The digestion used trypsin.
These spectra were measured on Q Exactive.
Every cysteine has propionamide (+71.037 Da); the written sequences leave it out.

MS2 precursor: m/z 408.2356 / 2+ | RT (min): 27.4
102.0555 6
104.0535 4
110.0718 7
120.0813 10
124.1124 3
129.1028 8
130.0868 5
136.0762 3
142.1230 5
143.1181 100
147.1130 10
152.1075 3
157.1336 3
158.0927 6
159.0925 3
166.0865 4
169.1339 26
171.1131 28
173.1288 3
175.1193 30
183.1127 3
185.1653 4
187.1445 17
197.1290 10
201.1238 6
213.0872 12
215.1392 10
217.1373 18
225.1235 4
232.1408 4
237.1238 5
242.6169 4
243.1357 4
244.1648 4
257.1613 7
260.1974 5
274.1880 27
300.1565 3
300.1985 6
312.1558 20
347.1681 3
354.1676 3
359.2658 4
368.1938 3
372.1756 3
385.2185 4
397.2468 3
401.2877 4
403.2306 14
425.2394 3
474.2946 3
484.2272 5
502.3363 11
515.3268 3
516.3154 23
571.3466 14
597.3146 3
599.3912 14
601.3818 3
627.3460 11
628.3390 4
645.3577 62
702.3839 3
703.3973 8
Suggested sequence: GIELEVR [medium, 75%]
Fragment annotation: 143.1181 a2; 645.3577 y5; 175.1193 y1; 171.1131 b2; 274.1880 y2; 516.3154 y4; 403.2306 y3; 627.3460 y5-H2O; 215.1392 int(IE-CO); 257.1613 y2-NH3; 102.0555 immonium E; 158.0927 y1-NH3; 243.1357 int(IE); 225.1235 int(IE-H2O); 385.2185 y3-H2O; 372.1756 int(ELE); 354.1676 int(ELE-H2O); 300.1565 b3